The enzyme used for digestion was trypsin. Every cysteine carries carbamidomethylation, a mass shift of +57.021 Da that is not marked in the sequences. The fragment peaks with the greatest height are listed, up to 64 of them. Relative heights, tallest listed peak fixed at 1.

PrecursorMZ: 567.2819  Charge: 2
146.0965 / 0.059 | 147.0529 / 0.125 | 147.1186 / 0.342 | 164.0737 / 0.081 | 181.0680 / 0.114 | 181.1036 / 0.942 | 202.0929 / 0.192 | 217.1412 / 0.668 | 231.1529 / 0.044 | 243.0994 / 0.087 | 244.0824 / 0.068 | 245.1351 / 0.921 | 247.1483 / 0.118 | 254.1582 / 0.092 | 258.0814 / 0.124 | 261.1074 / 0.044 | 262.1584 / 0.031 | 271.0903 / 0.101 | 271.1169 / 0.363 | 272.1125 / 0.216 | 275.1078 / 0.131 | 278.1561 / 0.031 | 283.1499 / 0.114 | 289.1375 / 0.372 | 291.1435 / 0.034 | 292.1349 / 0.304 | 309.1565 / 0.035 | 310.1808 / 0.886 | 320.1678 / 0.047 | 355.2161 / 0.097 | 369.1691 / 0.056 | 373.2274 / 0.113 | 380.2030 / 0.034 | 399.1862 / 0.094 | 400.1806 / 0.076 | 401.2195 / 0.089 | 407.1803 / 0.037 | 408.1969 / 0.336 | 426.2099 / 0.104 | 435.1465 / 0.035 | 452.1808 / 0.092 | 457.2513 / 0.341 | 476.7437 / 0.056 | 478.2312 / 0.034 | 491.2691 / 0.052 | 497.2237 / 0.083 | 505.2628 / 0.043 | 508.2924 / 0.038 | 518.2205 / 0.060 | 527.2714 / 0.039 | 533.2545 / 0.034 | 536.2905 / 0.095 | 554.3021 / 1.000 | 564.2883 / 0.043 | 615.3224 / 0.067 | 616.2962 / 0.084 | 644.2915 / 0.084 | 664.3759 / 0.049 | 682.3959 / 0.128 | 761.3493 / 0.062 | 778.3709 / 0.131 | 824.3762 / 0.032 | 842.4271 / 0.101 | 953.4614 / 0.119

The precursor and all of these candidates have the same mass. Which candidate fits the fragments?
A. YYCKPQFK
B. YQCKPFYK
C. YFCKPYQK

B; YQCKPFYK. Matched ions (b and y): 1 for A, 8 for B and 1 for C.

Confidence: near certain
Peak labels: 147.12 = y1 | 275.11 = b2-17 | 292.13 = b2 | 310.18 = y2 | 373.23 = int(KPF) | 408.20 = int(PFY) | 435.15 = b3-17 | 452.18 = b3 | 457.25 = y3 | 533.25 = int(CKPF) | 536.29 = y4-18 | 554.30 = y4 | 682.40 = y5 | 824.38 = b6 | 842.43 = y6 | 953.46 = y7-17